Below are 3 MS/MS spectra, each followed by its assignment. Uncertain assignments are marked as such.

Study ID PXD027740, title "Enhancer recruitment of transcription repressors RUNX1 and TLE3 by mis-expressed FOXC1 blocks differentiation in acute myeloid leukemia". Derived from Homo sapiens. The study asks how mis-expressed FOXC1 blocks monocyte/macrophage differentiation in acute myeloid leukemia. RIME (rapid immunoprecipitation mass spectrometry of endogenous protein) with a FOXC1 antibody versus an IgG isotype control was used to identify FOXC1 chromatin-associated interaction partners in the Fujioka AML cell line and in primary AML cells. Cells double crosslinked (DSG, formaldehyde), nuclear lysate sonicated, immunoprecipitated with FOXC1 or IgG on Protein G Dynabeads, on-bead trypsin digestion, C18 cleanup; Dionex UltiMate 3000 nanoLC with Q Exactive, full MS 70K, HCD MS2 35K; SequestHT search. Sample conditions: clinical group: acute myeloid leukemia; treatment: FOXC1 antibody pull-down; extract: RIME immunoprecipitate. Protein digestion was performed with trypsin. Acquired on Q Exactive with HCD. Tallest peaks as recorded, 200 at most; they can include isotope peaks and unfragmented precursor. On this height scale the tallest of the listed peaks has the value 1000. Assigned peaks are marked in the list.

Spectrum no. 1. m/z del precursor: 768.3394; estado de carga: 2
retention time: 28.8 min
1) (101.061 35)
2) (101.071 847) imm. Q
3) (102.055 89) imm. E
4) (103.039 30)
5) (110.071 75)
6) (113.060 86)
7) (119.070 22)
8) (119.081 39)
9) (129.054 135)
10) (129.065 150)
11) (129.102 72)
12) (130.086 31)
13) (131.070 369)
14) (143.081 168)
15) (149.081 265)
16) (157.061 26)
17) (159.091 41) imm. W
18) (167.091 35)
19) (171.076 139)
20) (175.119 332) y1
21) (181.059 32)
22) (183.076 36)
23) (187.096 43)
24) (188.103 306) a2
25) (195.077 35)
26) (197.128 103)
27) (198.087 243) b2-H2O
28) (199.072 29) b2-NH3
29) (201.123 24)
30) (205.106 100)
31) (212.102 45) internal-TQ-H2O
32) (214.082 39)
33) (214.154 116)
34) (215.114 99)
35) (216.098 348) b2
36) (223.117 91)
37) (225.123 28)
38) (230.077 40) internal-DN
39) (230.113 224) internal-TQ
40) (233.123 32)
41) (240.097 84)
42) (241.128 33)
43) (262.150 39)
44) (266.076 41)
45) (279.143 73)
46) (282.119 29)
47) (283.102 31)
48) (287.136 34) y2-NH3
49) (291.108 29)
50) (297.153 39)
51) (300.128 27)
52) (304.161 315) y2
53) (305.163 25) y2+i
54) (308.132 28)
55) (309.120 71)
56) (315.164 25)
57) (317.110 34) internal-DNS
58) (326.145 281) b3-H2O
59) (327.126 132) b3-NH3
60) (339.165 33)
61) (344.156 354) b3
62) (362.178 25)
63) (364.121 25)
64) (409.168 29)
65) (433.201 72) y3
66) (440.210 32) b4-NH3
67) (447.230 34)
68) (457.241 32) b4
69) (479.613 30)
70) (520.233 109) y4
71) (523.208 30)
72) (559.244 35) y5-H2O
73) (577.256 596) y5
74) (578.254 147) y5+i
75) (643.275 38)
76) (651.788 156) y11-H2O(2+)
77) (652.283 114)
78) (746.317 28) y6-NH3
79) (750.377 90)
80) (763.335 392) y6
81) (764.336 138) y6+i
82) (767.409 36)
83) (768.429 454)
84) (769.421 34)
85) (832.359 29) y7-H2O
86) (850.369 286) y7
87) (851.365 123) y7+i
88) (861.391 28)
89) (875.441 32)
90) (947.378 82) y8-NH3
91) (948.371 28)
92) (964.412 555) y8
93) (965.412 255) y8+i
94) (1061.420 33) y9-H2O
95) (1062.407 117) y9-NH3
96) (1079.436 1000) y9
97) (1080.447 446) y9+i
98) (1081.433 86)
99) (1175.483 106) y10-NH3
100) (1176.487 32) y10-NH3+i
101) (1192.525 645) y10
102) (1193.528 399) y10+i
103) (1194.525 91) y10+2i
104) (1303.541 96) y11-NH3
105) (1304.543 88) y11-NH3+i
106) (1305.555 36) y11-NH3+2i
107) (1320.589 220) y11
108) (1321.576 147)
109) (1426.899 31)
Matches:
#1 NTQIDNSWGSEER 99%
Formula: C62H94N20O26
Theoretical neutral mass: 1534.6648 Da
Precursor mass error: -0.4 ppm
Cleavages seen: 11 of 12
Precursor neutral mass: 1534.664 Da
Stretches of unproven order: N1-T2

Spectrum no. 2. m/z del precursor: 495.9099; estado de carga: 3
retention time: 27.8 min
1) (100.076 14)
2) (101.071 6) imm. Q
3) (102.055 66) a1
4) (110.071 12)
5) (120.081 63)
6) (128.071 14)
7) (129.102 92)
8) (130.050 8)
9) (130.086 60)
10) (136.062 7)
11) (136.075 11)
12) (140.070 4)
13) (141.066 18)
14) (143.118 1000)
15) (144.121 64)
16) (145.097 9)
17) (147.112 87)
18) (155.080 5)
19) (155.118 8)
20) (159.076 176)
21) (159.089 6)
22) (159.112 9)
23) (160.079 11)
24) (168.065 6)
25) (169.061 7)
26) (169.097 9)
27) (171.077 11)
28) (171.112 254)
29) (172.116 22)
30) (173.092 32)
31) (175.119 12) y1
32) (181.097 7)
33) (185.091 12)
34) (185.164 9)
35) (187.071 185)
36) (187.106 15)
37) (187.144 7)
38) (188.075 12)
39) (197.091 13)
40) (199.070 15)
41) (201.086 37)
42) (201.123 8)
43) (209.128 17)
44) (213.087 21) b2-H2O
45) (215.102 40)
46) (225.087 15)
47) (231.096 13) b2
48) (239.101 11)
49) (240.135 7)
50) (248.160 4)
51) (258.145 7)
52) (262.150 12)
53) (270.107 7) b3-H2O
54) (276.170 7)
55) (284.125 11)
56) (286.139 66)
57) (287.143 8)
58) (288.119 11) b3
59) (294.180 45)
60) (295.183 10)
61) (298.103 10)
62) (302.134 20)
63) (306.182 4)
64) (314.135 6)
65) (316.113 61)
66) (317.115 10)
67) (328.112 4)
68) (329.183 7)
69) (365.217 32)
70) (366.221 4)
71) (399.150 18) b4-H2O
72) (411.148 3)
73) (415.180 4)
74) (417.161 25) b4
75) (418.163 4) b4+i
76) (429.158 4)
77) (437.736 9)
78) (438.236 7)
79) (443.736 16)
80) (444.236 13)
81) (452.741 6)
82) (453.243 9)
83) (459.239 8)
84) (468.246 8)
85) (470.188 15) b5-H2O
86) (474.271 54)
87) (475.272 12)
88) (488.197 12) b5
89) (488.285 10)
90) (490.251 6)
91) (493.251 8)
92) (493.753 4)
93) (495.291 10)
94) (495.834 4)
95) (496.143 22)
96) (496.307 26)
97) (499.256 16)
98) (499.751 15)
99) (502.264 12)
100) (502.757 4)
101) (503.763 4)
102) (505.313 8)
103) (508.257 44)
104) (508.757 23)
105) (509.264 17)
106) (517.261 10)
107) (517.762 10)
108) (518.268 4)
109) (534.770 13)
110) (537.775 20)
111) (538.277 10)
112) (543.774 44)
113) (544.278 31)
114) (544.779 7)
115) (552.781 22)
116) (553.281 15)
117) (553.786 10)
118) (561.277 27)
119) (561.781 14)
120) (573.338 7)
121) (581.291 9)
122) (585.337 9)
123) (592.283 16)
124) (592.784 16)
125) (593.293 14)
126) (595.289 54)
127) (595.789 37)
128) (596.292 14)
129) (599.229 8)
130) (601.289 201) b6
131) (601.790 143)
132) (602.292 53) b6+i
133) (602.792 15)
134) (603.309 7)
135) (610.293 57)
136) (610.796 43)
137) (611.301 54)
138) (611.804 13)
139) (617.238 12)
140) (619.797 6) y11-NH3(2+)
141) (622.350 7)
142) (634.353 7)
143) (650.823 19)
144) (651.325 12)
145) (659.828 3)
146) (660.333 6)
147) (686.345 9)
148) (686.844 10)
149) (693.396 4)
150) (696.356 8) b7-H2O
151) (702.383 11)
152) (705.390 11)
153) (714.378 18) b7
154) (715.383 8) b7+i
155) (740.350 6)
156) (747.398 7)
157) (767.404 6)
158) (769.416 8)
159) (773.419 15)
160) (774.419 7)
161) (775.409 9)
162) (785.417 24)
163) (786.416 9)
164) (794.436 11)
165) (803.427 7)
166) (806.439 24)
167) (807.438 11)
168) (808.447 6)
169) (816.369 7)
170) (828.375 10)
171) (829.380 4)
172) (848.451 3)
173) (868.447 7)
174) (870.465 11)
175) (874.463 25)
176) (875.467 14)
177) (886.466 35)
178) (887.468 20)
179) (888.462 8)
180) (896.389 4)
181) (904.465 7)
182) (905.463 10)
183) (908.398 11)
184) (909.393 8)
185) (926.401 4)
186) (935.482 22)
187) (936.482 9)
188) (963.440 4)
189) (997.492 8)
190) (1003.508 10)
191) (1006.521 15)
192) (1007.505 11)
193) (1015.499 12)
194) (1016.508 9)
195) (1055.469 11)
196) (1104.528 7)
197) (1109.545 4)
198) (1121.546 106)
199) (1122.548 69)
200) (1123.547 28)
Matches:
#1 ETGEALLPQEENR 90%
Formula: C61H100N18O25
Theoretical neutral mass: 1484.7107 Da
Precursor mass error: -1.9 ppm
Cleavages seen: 7 of 12
Precursor neutral mass: 1484.708 Da
Stretches of unproven order: E1-T2, P8-N12

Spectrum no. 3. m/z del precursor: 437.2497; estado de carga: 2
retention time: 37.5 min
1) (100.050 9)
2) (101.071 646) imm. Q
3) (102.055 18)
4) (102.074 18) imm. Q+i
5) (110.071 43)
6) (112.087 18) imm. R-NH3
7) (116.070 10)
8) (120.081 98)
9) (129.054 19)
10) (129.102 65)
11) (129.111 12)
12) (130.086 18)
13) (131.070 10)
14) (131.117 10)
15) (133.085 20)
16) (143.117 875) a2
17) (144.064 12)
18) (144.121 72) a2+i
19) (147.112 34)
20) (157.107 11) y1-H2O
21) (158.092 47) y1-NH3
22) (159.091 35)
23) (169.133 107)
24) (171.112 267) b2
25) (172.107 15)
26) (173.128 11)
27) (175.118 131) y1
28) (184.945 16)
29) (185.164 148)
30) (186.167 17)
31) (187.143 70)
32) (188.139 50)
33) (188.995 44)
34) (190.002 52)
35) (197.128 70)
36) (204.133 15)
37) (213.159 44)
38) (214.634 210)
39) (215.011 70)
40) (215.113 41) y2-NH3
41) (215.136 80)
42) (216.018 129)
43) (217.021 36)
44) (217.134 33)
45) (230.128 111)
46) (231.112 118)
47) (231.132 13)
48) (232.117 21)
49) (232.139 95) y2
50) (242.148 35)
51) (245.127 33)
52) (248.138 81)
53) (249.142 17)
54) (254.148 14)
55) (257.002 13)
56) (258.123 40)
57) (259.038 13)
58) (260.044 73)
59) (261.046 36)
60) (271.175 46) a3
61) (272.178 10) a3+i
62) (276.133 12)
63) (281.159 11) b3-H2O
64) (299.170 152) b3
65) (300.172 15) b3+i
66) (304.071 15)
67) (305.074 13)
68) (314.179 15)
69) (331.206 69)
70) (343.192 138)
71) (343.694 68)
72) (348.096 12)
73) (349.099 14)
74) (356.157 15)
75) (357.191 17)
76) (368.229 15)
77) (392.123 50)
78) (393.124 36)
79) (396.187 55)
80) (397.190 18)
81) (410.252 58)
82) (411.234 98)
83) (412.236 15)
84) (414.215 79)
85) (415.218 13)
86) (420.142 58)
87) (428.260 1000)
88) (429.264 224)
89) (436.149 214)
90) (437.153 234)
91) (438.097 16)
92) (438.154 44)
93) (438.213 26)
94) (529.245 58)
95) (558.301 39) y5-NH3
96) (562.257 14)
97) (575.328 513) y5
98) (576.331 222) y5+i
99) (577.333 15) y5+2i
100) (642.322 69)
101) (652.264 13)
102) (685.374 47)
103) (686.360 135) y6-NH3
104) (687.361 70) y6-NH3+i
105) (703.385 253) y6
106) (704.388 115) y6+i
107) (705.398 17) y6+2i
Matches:
#1 GLQVLMGR 50%
Precursor neutral mass: 872.485 Da